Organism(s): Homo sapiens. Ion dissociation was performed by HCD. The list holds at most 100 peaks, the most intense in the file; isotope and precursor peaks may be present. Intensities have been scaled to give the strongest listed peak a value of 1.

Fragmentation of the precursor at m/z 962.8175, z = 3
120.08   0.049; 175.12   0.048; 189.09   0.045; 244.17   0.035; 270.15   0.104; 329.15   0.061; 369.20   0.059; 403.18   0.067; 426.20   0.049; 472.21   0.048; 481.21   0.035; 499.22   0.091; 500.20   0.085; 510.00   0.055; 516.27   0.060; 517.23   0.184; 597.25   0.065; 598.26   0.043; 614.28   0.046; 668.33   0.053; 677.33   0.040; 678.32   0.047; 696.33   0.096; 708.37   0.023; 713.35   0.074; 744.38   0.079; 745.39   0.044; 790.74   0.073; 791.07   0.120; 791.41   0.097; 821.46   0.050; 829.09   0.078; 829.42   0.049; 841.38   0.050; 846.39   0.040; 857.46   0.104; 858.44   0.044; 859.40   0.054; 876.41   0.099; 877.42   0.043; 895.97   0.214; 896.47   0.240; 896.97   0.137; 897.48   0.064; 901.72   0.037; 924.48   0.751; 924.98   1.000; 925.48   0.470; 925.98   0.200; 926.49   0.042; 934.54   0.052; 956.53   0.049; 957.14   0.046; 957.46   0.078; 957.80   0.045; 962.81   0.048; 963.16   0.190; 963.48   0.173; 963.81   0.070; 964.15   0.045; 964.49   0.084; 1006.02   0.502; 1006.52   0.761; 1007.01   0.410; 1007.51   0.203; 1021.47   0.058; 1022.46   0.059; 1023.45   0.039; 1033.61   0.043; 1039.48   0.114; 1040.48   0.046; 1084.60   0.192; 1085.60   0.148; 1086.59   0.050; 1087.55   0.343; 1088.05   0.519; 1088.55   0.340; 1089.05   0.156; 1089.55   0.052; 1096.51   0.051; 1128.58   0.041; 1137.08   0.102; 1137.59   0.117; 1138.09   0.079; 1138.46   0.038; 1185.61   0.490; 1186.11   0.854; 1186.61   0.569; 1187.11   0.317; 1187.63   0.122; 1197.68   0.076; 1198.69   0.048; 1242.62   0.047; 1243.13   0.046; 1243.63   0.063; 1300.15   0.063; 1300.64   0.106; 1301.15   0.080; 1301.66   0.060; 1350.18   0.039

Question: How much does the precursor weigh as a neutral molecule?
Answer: 2885.431 Da, calculated as (m/z − 1.00728) × 3.

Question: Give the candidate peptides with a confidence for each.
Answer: STVDNPVYYGPSDFFIGAVIEVFGHR
Match probability: 0.99

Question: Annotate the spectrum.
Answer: 924.98 [y(17)++ isotope] | 1186.11 [y(21)++ isotope] | 1006.52 [y(18)++ isotope] | 924.48 [y(17)++] | 1186.61 [y(21)++ 2nd isotope] | 1088.05 [y(19)++ isotope] | 1006.02 [y(18)++] | 1185.61 [y(21)++] | 925.48 [y(17)++ 2nd isotope] | 1007.01 [y(18)++ 2nd isotope] | 1087.55 [y(19)++] | 1088.55 [y(19)++ 2nd isotope] | 1187.11 [y(21)++ 3rd isotope] | 896.47 [y(16)++ isotope] | 895.97 [y(16)++] | 1007.51 [y(18)++ 3rd isotope] | 925.98 [y(17)++ 3rd isotope] | 1084.60 [y(10)] | 517.23 [b(5)] | 1089.05 [y(19)++ 3rd isotope] | 1085.60 [y(10) isotope] | 896.97 [y(16)++ 2nd isotope] | 1137.59 [y(20)++ isotope] | 1039.48 [b(9)] | 1300.64 [y(23)++ isotope] | 857.46 [y(7)] | 270.15 [b(3)-H2O] | 1137.08 [y(20)++] | 876.41 [b(8)] | 696.33 [b(7)-NH3] | 499.22 [b(5)-H2O] | 500.20 [b(5)-NH3] | 1301.15 [y(23)++ 2nd isotope] | 1138.09 [y(20)++ 2nd isotope] | 744.38 [y(6)] | 1197.68 [y(11)] | 713.35 [b(7)] | 403.18 [b(4)] | 597.25 [b(6)-NH3] | 897.48 [y(16)++ 3rd isotope] | 1300.15 [y(23)++] | 1243.63 [y(22)++ 2nd isotope] | 329.15 [internal-VDN] | 1301.66 [y(23)++ 3rd isotope] | 516.27 [y(4)] | 369.20 [y(3)] | 1022.46 [b(9)-NH3] | 1021.47 [b(9)-H2O] | 859.40 [b(8)-NH3] | 1096.51 [b(10)] | 120.08 [Imm-F] | 426.20 [internal-VDNP] | 956.53 [y(8)] | 962.81 [p+++] | 175.12 [y(1)] | 1198.69 [y(11) isotope] | 1242.62 [y(22)++] | 1243.13 [y(22)++ isotope] | 1040.48 [b(9) isotope] | 614.28 [b(6)] | 957.14 [p-NH3+++] | 189.09 [b(2)] | 745.39 [y(6) isotope] | 877.42 [b(8) isotope]

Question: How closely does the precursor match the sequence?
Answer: The deviation from the calculated m/z of 962.8081 is +9.8 ppm.

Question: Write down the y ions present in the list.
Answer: y1, y3, y4, y6, y7, y8, y10, y11, y16, y17, y18, y19, y20, y21, y22 and y23.